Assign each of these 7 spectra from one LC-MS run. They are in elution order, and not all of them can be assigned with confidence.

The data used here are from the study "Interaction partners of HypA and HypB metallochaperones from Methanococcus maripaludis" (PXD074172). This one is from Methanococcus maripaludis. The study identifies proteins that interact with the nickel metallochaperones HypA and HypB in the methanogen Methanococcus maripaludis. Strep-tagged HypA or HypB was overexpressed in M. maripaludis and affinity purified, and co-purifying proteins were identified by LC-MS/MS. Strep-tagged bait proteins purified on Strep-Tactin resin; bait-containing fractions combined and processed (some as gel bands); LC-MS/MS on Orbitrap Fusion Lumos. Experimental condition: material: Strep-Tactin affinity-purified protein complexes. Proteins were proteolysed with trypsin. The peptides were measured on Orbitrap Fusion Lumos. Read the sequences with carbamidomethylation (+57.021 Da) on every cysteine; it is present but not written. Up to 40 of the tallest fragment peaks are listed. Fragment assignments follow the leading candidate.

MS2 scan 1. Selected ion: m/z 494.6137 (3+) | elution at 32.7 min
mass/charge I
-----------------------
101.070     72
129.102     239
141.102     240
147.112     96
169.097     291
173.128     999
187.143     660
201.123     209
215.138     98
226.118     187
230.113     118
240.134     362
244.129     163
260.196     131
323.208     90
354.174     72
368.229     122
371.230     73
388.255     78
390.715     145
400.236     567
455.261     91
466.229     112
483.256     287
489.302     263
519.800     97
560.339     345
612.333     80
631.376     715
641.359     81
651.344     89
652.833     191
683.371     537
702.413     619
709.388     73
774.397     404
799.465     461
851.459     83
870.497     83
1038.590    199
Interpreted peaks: 101.070 immonium Q, 129.102 y1-H2O, 141.102 internal PA-CO, 147.112 y1, 169.097 internal PA, 173.128 a2, 201.123 b2, 230.113 internal TQ, 240.134 internal PAA, 244.129 internal DK, 260.196 y2, 368.229 internal KPAA, 371.230 y3-NH3, 388.255 y3, 390.715 b8++, 400.236 y8++, 489.302 y4, 519.800 y11++, 560.339 y5, 612.333 b6, 631.376 y6, 641.359 y13++, 683.371 b7, 702.413 y7, 799.465 y8, 851.459 b9, 870.497 y9, 1038.590 y11
Possible identities:
1. TVDKPAAPAAATQLK: 99%
Elemental formula: C65H112N18O21
Share of listed intensity explained: 76%
Cleavages seen: 11 of 14

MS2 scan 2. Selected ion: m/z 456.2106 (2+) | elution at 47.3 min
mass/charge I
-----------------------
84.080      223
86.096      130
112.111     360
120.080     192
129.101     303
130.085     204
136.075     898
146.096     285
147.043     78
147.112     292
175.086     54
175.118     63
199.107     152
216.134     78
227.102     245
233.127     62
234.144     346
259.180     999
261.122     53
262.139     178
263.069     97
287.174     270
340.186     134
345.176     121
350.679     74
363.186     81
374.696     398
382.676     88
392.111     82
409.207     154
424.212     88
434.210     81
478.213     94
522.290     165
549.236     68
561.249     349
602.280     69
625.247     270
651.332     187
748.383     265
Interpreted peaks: 84.080 immonium K-NH3, 86.096 immonium L/I, 120.080 immonium F, 129.101 y1-H2O, 130.085 y1-NH3, 146.096 a1, 147.112 y1, 216.134 y2-H2O, 234.144 y2, 259.180 a2, 263.069 internal M(+15.99)D, 287.174 b2, 345.176 y3-H2O, 363.186 y3, 392.111 internal M(+15.99)DE, 424.212 prec-CH4SO++, 434.210 b3, 478.213 y4, 549.236 b4, 561.249 y5-CH4SO, 625.247 y5
Possible identities:
1. (+26.02)-FLM(+15.99)DESK: 80%

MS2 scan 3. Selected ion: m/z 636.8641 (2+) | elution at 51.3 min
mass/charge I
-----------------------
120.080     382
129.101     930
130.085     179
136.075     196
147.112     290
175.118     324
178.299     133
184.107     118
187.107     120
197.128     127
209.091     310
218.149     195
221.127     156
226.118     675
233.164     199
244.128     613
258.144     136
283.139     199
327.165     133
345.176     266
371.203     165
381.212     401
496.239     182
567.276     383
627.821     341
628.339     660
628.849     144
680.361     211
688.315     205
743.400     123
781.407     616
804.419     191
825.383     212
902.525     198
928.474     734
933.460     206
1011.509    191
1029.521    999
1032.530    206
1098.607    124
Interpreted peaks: 175.118 y1, 371.203 b3, 743.400 b7, 902.525 y8, 1098.607 b10
Possible identities:
1. RVDTSLALLER: 50%

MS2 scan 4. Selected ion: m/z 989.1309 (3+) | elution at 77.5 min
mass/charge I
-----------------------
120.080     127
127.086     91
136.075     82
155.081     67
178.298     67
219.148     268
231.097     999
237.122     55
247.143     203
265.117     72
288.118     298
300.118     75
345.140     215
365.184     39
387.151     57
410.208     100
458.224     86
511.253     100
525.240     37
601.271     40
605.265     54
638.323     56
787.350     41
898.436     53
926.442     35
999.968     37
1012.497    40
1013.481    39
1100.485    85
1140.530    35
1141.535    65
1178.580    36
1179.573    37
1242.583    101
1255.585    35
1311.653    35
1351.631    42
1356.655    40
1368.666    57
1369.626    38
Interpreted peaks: 120.080 immonium F, 127.086 internal GP-CO, 136.075 immonium Y, 155.081 internal GP, 219.148 a2, 231.097 y2, 237.122 internal YT-CO, 247.143 b2, 265.117 internal YT, 288.118 y3, 300.118 internal PSD, 345.140 y4, 387.151 internal PSDS, 410.208 b3, 458.224 y5, 511.253 b4, 605.265 y6, 926.442 y9, 1013.481 y10, 1141.535 y12, 1178.580 y13-CH4SO, 1242.583 y13, 1351.631 y28-NH3++
Possible identities:
1. FVYTPSDSLSEAAGNAITGASHAIM(+15.99)IGGPD: 85%
Elemental formula: C128H197N33O46S
Share of listed intensity explained: 81%
Cleavages seen: 12 of 29

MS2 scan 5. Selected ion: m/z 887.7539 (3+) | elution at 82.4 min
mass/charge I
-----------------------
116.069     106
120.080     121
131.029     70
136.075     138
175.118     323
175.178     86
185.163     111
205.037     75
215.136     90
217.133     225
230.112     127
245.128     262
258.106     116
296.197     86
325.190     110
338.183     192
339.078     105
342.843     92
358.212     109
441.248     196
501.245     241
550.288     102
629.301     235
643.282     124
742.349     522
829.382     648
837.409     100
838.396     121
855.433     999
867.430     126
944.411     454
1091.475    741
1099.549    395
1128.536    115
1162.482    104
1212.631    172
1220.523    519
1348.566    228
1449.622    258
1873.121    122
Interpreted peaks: 120.080 immonium F, 136.075 immonium Y, 175.118 y1, 217.133 internal PF-CO, 230.112 internal TQ, 245.128 internal PF, 258.106 internal QE, 338.183 y2, 358.212 internal LPF, 501.245 y3, 550.288 b9++, 629.301 y4, 643.282 b5, 742.349 b6, 829.382 y6, 837.409 b7-H2O, 838.396 b7-NH3, 855.433 b7, 944.411 y7, 1091.475 y8, 1099.549 b9, 1212.631 b10, 1220.523 y9, 1348.566 y10, 1449.622 y11
Possible identities:
1. LYHDNVLPFLTQEFDGE(+14.02)QYYR: 90%
Elemental formula: C124H173N29O37
Share of listed intensity explained: 82%
Cleavages seen: 14 of 20

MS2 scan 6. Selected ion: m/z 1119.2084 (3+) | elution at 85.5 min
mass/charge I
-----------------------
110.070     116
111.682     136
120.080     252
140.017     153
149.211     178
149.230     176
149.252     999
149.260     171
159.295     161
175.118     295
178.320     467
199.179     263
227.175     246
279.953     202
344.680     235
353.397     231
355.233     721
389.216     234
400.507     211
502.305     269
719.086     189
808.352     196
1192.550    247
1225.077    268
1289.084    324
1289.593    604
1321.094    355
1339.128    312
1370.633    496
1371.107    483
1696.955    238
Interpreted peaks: 120.080 immonium F, 175.118 y1, 199.179 a2, 227.175 b2, 355.233 b3, 389.216 internal LQF, 502.305 b4, 1192.550 y19++, 1321.094 y21++, 1370.633 y22++
Possible identities:
1. LLQFIVQELENNNLRPM(+15.99)SYEACCEIVR selected as M+1: 85%
Elemental formula: C144H232N40O46S3
Share of listed intensity explained: 36%
Cleavages seen: 7 of 26

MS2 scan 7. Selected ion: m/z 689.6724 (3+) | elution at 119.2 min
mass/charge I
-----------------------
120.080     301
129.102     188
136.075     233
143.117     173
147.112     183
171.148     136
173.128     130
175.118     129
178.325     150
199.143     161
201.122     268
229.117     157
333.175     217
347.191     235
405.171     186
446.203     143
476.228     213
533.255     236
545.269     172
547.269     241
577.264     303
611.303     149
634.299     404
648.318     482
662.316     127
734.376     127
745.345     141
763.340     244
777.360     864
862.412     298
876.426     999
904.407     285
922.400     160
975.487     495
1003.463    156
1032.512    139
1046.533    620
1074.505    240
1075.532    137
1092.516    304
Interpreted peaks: 120.080 immonium F, 129.102 y1-H2O, 147.112 y1, 171.148 internal VV-CO, 173.128 internal TV-CO, 199.143 internal VV, 201.122 internal TV, 229.117 internal VE, 333.175 y3, 446.203 b5-H2O, 476.228 y4, 545.269 b6-H2O, 547.269 y5, 648.318 y6, 777.360 y7, 876.426 y8, 904.407 b9-H2O, 922.400 b9, 975.487 y9, 1003.463 b10-H2O, 1046.533 y10, 1074.505 b11-H2O, 1092.516 b11
Possible identities:
1. AGSFTVEETVAVVETAE(+14.02)GEK: 45%
2. AGSFTVEETVAVVETAEGE(+14.02)K: 40%